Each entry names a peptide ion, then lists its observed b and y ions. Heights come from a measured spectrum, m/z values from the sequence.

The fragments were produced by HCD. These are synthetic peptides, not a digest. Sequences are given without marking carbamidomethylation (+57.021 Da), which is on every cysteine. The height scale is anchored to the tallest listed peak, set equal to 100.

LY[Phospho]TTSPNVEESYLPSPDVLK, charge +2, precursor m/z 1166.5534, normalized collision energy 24
260.197	3	y2
357.121	11	b2
458.169	14	b3
559.216	14	b4
571.345	16	y5
646.248	15	b5
755.430	100	y7
843.933	10	y15^2+
868.514	26	y8
956.412	15	b8
988.497	5	y18^2+
1031.577	4	y9
1118.609	21	y10
1247.652	15	y11
1376.694	31	y12
1464.593	5	b12
1475.763	5	y13
1577.677	16	b13
1686.859	45	y15
1773.891	6	y16

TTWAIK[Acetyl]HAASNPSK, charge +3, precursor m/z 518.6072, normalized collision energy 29
147.113	5	y1
203.103	23	b2
234.145	3	y2
331.198	12	y3
389.182	1	b3
406.206	6	y8^2+
445.241	4	y4
460.219	1	b4
491.259	19	y9^2+
532.273	5	y5
547.801	24	y10^2+
583.320	64	y11^2+
603.310	11	y6
674.347	17	y7
676.359	100	y12^2+
726.883	9	y13^2+
811.406	21	y8
981.511	9	y9
1022.542	2	b9
1094.595	4	y10
1165.632	2	y11

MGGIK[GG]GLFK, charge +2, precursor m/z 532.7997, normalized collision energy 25
147.113	29	y1
189.069	22	b2
246.091	18	b3
294.181	26	y2
359.175	10	b4
407.265	2	y3
410.258	9	y6^2+
438.769	42	y7^2+
464.287	41	y4
467.279	53	y8^2+
601.313	22	b5
658.334	2	b6
706.425	67	y5
771.418	21	b7
819.509	11	y6
876.530	39	y7
918.487	26	b8
933.552	100	y8

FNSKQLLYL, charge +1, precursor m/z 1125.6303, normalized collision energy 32
262.119	33	b2
295.165	6	y2
349.151	26	b3
477.246	27	b4
605.304	100	b5
718.388	97	b6
777.487	8	y6
831.472	70	b7
994.536	32	b8

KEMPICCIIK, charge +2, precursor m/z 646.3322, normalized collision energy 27
147.113	15	y1
258.145	10	b2
260.197	11	y2
389.185	40	b3
452.243	11	y7^2+
460.195	4	b7^2+
516.737	3	b8^2+
517.763	17	y8^2+
533.312	4	y4
573.279	2	b9^2+
582.285	3	y9^2+
599.322	4	b5
693.342	13	y5
759.353	4	b6
806.426	5	y6
903.479	100	y7
919.383	6	b7
1032.468	18	b8
1034.520	52	y8
1145.552	16	b9
1163.562	38	y9